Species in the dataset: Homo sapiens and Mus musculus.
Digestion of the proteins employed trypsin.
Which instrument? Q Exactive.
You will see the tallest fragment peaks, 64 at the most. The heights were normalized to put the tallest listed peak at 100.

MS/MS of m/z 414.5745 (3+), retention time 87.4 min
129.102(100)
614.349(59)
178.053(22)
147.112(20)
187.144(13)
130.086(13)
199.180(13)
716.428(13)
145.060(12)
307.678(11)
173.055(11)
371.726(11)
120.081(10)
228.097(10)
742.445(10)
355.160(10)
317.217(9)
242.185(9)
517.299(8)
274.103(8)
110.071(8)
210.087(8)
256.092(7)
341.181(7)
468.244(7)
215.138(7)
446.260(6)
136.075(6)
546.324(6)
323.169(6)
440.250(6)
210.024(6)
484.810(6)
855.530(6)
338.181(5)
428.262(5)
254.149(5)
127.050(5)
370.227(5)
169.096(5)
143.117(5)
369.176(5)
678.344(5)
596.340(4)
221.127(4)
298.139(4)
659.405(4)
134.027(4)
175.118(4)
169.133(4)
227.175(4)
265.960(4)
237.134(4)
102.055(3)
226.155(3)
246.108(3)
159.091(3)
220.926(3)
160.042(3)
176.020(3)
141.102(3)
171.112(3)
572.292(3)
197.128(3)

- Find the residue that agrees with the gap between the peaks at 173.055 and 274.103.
  The match is threonine (T): gap 101.048, residue mass 101.048.

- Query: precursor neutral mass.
  The m/z less the proton mass (1.00728), all multiplied by 3, is 1240.702 Da.

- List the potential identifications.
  {"DGTLLKPAEGIK": 0.99}

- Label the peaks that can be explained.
  147.112 y(1)+, 317.217 y(3)+, 446.260 y(4)+, 517.299 y(5)+, 614.349 y(6)+, 307.678 y(6)++, 742.445 y(7)+, 371.726 y(7)++, 855.530 y(8)+, 484.810 y(9)++, 173.055 b(2)+, 274.103 b(3)+, 129.102 y(1)-H2O+, 130.086 y(1)-NH3+, 242.185 y(2)-H2O+, 596.340 y(6)-H2O+, 256.092 b(3)-H2O+, 369.176 b(4)-H2O+, 145.060 a(2)+, 246.108 a(3)+, 298.139 int(PAE), 355.160 int(PAEG), 468.244 int(PAEGI), 102.055 imm. E